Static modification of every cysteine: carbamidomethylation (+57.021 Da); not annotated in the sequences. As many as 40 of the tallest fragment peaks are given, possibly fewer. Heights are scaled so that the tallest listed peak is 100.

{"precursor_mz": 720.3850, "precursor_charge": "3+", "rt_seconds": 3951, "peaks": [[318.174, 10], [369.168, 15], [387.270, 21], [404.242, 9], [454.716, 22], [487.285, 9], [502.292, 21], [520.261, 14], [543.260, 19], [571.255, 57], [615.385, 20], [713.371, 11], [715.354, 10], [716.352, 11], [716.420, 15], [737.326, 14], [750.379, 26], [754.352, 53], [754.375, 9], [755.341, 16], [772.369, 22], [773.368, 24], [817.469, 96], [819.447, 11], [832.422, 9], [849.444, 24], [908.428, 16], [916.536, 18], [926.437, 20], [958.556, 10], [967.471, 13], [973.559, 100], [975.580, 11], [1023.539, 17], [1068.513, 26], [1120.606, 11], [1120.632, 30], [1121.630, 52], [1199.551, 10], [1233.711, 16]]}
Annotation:
387.270  y3 +IVR
502.292  y4 +D
615.385  y5 +L
716.420  y6 +T
817.469  y7 +T
916.536  y8 +V
973.559  y9 +G
487.285  y9++
1120.632  y10 +F
1233.711  y11 +I
571.255  b5
755.341  b7 +PS
926.437  b8 +K(+43.01)
520.261  b9++ +I
737.326  b7-H2O
369.168  b7-H2O++
908.428  b8-H2O
454.716  b8-H2O++
713.371  b13-H2O++
543.260  a5
Match: HGVYNPSK(+43.01)IFGVTTLDIVR, probable, 90%
Chemical formula: C98H155N27O28
Error: -9.4 ppm
Explained intensity: 60%
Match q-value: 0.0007
Measured neutral mass: 2158.133 Da
Residues whose order the peaks leave open: H1-N5, P6-S7, I17-R19

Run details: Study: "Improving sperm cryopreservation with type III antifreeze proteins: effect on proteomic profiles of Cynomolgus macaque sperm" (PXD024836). Sample conditions: organism: Macaca fascicularis; material: sperm. The proteins underwent trypsin digestion. Measurements were performed with timsTOF Pro as the instrument.